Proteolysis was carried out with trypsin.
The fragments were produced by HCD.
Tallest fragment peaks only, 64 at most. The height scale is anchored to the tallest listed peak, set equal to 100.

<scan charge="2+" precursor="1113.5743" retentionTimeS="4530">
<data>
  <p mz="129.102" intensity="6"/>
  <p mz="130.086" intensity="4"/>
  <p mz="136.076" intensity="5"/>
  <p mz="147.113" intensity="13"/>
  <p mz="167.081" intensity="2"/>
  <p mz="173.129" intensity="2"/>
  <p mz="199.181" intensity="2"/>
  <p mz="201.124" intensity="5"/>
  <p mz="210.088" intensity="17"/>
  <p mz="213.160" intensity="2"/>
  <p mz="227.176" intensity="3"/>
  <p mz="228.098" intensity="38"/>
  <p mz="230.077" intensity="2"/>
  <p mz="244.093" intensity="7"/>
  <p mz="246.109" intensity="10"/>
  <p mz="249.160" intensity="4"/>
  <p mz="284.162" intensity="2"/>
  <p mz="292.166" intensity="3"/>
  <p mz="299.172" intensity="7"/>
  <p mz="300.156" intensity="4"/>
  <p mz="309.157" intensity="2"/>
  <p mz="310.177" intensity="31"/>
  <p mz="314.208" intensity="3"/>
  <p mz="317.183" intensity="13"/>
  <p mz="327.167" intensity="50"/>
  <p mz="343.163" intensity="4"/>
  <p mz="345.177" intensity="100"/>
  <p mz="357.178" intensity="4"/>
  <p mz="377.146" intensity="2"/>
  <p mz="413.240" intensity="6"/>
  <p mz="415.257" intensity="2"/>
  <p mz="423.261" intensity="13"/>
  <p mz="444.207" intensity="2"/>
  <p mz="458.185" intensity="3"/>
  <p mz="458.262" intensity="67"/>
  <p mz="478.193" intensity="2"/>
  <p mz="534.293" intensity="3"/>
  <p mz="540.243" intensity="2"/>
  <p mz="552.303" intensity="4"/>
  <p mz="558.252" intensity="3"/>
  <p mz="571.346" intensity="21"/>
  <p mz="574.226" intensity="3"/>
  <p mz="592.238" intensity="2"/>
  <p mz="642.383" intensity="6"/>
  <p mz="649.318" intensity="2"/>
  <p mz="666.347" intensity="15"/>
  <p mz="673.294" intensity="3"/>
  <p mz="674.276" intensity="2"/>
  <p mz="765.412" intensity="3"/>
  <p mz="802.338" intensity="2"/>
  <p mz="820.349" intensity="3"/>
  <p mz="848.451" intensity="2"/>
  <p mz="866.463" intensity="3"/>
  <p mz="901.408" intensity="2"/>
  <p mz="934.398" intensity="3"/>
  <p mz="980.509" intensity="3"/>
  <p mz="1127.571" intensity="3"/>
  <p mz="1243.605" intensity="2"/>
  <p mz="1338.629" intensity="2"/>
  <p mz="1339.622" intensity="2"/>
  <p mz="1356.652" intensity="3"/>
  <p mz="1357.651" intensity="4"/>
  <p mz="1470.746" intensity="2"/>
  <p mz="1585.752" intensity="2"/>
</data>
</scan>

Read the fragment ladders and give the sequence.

The precursor at m/z 1113.5743, charge 2+, has a neutral mass of 2225.134 Da.

y ladder (C-terminus first), start = water + proton (19.018):
y1 147.113: +128.095 = K
y2 310.177: +163.064 = Y
y3 423.261: +113.084 = L/I
y4 552.303: +129.042 = E
y5 666.347: +114.044 = N
y6 765.412: +99.065 = V
y7 866.463: +101.051 = T
y8 980.509: +114.046 = N
y9 1127.571: +147.062 = F
y11 1356.652: +229.081 = a gap (could be D + N, in either order)
Interval from the last y ion to the full peptide (MH+): 869.49 = a gap of unknown composition

b ions, from the N-terminus, starting at a proton (1.007):
b2 246.109: +245.102 = a gap (could be M + N, in either order)
b3 345.177: +99.068 = V
b4 458.262: +113.085 = L/I
b5 571.346: +113.084 = L/I
b6 642.383: +71.037 = A

From b 642.383, y 1356.652 and the neutral mass: 228.11 = a gap (could be D + L/I, or E + V, in either order)

From these steps alone: [245.102]VLLA[228.11][229.081]FNTVNELYK. L stands for leucine or isoleucine, which have the same mass.

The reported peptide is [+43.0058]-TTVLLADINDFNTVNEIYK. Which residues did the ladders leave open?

Gap 245.102 -> [+43.0058]-TT (245.101)
Gap 228.11 -> DI (228.111)
Gap 229.081 -> ND (229.070)
Calculated mass 2225.122 Da; observed 2225.134 Da.

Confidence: confident
Fragment ions: 129.102: y1-H2O, 130.086: y1-NH3, 136.076: Y immonium, 147.113: y1, 173.129: int TV-CO, 199.181: int LL-CO, 201.124: int TV, 213.160: int VL, 227.176: int LL, 228.098: b2-H2O, 230.077: int ND, 244.093: int NE, 246.109: b2, 292.166: y2-H2O, 300.156: int LAD, 310.177: y2, 314.208: int TVL, 317.183: a3, 327.167: b3-H2O, 343.163: int DIN, 345.177: b3, 357.178: int NEI, 377.146: int NDF, 413.240: int LLAD, 423.261: y3, 444.207: int TVNE, 458.185: int DIND, 458.262: b4, 478.193: int DFNT, 534.293: y4-H2O, 552.303: y4, 571.346: b5, 642.383: b6, 649.318: y5-NH3, 666.347: y5, 765.412: y6, 848.451: y7-H2O, 866.463: y7, 980.509: y8, 1127.571: y9, 1338.629: y11-H2O, 1339.622: y11-NH3, 1356.652: y11, 1357.651: y11 13C